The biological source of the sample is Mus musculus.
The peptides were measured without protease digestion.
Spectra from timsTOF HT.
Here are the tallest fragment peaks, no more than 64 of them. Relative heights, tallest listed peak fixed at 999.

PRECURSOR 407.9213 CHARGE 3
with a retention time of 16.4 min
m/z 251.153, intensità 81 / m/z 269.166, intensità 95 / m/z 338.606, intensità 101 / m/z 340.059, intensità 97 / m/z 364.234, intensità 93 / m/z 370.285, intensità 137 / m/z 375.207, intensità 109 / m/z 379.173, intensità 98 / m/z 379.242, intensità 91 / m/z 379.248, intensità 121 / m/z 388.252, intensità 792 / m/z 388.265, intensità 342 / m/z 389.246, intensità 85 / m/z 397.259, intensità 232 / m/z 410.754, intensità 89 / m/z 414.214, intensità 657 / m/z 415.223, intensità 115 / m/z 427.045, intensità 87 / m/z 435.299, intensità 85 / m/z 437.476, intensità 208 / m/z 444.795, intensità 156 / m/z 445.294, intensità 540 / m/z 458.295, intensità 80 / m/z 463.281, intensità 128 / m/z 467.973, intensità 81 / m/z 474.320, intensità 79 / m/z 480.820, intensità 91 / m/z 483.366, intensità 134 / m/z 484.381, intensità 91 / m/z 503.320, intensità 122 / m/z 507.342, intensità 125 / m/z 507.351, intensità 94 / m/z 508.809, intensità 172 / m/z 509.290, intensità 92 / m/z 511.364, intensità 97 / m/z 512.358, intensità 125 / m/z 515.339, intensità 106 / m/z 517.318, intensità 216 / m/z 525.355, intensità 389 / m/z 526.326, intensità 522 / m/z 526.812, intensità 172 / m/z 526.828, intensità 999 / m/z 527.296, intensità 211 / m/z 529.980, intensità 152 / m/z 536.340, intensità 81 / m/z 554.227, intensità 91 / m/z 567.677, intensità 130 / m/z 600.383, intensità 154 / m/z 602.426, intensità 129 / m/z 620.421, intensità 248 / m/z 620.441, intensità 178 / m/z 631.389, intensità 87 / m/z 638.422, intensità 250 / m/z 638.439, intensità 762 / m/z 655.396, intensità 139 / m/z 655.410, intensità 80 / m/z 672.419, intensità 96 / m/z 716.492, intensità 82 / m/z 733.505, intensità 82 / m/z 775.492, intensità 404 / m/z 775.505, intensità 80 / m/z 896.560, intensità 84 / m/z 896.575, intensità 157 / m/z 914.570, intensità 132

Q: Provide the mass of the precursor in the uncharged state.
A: A neutral mass of 1220.742 Da follows from (m/z − 1.00728) × 3.

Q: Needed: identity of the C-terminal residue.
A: H, that is, histidine.

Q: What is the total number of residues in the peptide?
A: Its length is 10 residues.

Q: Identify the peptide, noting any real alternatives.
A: GIYLHLKKLH [confident, 99%]

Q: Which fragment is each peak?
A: 251.153 [y(2)-H2O], 269.166 [y(2)], 364.234 [int. LHL], 370.285 [int. LKK], 379.248 [y(3)-H2O], 388.252 [y(6)++], 397.259 [y(3)], 414.214 [int. YLH], 444.795 [y(7)++], 483.366 [int. LKKL], 507.342 [y(4)-H2O], 525.355 [y(4)], 526.326 [y(8)++], 638.439 [y(5)], 775.492 [y(6)]

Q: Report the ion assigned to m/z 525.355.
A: At m/z 525.355: y(4), corresponding to the last 4 residues (KKLH), charge 1+.

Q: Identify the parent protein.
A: Cytochrome P450 4A10 (Cyp4a10, O88833), residues 500 to 509; number of other genes with the same peptide: 1.